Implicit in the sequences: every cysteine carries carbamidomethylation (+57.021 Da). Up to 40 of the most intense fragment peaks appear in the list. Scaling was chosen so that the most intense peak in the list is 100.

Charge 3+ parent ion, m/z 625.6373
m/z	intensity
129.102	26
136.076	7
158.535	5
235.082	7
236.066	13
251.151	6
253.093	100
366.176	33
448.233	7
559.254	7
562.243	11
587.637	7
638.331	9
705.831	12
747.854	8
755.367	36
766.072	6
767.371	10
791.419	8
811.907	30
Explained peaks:
638.331  y5
767.371  y6 +E
448.233  y7 2+ +K
705.831  y12 2+
755.367  y13 2+ +V
811.907  y14 2+ +L
253.093  b2 +DH
366.176  b3 +L
129.102  y1-H2O
235.082  b2-H2O
251.151  internal HL
136.076  Y immonium
Best candidate: DHLVNAQSDKEGYRDK [90%]
Mods: none
Elemental formula: C78H123N25O29
Calculated monoisotopic mass: 1873.8919 Da
Mass error: -0.9 ppm
Intensity explained: 82%
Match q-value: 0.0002
Protein: Vinculin (TRIADDRAFT_52110, B3RLT1)
Position in protein: 273-288
Precursor neutral mass: 1873.890 Da

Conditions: Sample: Trichoplax sp. H2. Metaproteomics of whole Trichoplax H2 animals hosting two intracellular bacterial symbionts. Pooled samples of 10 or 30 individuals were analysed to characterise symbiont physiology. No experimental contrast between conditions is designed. Sample conditions: material: whole animals. Cleaved with trypsin. Fragmentation was carried out by HCD, with Q Exactive as the instrument.